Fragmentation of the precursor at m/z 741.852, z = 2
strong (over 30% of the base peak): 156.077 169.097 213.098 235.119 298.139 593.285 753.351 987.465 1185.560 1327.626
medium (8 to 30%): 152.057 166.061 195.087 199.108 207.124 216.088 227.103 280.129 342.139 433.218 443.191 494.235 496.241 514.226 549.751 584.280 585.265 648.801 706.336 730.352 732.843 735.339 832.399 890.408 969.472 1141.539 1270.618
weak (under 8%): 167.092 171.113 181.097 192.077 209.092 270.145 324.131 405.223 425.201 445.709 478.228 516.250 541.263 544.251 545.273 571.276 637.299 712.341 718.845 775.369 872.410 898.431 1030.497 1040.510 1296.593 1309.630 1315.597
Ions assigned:
753.35	y8
156.08	y1
213.10	y2
169.10	b2
987.47	y10
235.12	PH internal
1185.56	y12
593.29	b6
298.14	b3
1327.63	b14
494.24	y10++
227.10	PE internal
584.28	y12-H2O++
648.80	y13-H2O++
730.35	b7
199.11	PT internal
443.19	y4
1270.62	b13
732.84	precursor-H2O++
342.14	y3
433.22	PTPH internal
706.34	y14++
280.13	b3-H2O
585.27	y6
514.23	y5
496.24	b5
207.12	PH-CO internal
195.09	y2-H2O
890.41	y9
735.34	y8-H2O
969.47	b10
1040.51	b11
209.09	PE-H2O internal
171.11	PT-CO internal
1296.59	y13-H2O
425.20	PEPT internal
324.13	y3-H2O
712.34	b7-H2O
181.10	PT-H2O internal
270.15	a3
898.43	b9
541.26	PAAATE internal
445.71	y9++
1309.63	b14-H2O
571.28	b12++
478.23	b5-H2O
872.41	y9-H2O
Rank 1: APEPTPHPAAATEGH
Confidence: very strong
Lower-ranked matches: none
Chemical formula: C64H95N19O22; Bond coverage: 12 of 14; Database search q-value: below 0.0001; Source protein: Uncharacterized protein (SPO0644, Q5LVQ6); Protein positions: 127-141; Order not fixed by the main ion series: P4-T5, P8-A9

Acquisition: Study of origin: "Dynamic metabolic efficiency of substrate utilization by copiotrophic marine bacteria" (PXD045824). Species listed for the study: Alteromonas macleodii and Ruegeria pomeroyi DSS-3. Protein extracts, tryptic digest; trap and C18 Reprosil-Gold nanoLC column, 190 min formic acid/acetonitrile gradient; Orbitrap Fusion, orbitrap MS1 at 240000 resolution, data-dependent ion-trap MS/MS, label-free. The sample: strain: DSS-3; material: cells; medium: glucose + acetate. The proteins had been digested by trypsin. Data were collected on Orbitrap Fusion.